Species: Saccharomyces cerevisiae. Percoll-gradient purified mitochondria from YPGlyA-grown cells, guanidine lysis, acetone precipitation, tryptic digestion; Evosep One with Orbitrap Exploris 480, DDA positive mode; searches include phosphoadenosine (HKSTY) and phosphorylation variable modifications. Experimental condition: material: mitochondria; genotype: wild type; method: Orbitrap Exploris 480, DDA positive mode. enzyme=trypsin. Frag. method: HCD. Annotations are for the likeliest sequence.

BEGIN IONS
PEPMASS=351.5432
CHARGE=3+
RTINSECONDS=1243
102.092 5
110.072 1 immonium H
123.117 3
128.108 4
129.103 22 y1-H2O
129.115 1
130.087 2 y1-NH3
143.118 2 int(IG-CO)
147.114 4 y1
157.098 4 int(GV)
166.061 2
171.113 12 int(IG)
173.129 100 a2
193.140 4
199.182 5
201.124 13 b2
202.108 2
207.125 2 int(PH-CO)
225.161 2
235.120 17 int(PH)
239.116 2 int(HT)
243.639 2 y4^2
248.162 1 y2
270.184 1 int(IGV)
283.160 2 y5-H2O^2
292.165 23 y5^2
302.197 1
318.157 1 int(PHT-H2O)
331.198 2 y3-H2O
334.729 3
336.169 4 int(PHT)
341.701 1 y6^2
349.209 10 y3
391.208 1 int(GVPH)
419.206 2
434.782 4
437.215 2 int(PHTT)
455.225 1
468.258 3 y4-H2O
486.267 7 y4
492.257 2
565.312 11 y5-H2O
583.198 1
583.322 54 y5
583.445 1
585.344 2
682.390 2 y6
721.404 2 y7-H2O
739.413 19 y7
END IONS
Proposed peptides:
1. SLIGVPHTTK: 0.99
Matched intensity: 88%
Source protein: Large ribosomal subunit protein uL30m (MRPL33, P20084)
Taxon: Saccharomyces cerevisiae
Precursor neutral mass: 1051.608 Da
Residues whose order the peaks leave open: S1-L2